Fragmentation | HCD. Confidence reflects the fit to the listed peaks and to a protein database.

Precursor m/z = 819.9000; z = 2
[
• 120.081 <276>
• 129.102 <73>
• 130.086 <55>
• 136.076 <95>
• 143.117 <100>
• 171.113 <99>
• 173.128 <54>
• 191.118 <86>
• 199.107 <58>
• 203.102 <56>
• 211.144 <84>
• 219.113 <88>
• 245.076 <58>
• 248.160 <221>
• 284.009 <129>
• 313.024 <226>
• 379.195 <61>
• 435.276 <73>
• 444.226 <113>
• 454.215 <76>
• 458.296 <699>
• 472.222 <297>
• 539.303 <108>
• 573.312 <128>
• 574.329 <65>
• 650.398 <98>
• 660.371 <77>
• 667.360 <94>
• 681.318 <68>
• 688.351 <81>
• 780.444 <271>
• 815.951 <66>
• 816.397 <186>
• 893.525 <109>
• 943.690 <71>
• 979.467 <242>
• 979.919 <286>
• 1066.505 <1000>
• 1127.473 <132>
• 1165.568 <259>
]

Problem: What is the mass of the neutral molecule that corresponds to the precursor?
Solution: Applying (m/z − 1.00728) × 2 yields 1637.785 Da.

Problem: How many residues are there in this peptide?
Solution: 14 residues in total.

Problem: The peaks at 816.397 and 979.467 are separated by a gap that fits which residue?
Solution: The spacing of 163.070 matches tyrosine (Y), whose residue mass is 163.063.

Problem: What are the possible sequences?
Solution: LSC(cam)LVSYQDDPLTK
Confidence in the match: 90%

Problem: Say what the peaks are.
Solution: {"129.102": "y1-H2O", "130.086": "y1-NH3", "136.076": "imm Y", "173.128": "a2", "211.144": "internal PL", "248.160": "y2", "458.296": "y4", "573.312": "b5", "688.351": "y6", "816.397": "y7", "979.467": "y8", "1066.505": "b9", "1165.568": "y10"}